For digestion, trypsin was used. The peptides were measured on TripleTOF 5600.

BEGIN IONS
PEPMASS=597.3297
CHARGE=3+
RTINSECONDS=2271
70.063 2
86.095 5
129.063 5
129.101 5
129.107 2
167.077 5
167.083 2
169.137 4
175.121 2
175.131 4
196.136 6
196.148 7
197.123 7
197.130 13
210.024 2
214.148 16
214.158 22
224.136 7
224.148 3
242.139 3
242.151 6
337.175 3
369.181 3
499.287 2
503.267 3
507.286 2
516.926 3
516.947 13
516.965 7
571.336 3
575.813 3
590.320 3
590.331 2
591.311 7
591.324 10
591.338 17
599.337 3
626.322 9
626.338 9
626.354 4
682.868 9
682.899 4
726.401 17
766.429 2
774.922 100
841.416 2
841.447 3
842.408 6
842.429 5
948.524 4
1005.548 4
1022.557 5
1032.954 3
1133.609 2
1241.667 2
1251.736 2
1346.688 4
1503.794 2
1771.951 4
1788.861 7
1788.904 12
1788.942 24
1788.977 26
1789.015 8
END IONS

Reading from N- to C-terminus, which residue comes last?
R (arginine).

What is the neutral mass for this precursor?
1788.967 Da. Working: subtract the proton mass 1.00728 from the m/z, then multiply by 3.

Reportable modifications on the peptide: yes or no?
No, nothing to report.

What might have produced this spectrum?
QLPSITQGPFRYQVR (secure)

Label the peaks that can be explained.
y1 = 175.121, y8 = 1022.557, y9(2+) = 575.813, y10(2+) = 626.338, y12(2+) = 726.401, y13(2+) = 774.922, y13(3+) = 516.947, b2 = 242.151, y8-17(2+) = 503.267, a2 = 214.158, prec-18(3+) = 591.324, immonium L/I = 86.095